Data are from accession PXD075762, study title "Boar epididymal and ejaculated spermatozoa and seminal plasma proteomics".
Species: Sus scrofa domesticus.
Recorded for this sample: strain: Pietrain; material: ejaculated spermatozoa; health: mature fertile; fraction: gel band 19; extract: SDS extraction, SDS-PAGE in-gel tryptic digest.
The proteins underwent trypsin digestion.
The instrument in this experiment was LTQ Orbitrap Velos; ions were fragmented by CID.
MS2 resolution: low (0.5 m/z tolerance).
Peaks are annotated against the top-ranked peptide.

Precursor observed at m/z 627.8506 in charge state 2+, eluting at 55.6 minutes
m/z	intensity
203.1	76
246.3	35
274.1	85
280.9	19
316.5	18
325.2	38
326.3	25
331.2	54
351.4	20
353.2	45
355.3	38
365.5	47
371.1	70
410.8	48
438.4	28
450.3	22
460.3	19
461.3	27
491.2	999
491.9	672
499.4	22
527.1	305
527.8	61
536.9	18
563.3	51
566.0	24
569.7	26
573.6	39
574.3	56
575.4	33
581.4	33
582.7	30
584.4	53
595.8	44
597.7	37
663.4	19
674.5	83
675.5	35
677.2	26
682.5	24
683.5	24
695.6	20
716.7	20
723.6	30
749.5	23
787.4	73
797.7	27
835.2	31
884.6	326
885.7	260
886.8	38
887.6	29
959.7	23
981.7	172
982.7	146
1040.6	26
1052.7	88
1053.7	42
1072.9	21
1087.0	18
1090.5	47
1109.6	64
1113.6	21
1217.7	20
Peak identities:
* 331.2 = y3
* 460.3 = y4
* 674.5 = y6
* 787.4 = y7
* 884.6 = y8
* 981.7 = y9
* 491.2 = y9^2+
* 1052.7 = y10
* 527.1 = y10^2+
* 584.4 = y11^2+
* 203.1 = b2
* 274.1 = b3
* 371.1 = b4
* 581.4 = b6
* 353.2 = b4-H2O
* 450.3 = b5-H2O
* 563.3 = b6-H2O
* 1090.5 = b11-H2O
* 675.5 = y6 isotope
* 1053.7 = y10 isotope
First choice: SDAPPLTLEAIK [0.99]
PTMs: none
Elemental formula: C56H95N13O19
Monoisotopic mass: 1253.6867 Da
Explained intensity: 54%
Backbone bonds with an ion: 8 of 11
Order taken from the database: T7-L8, A10-K12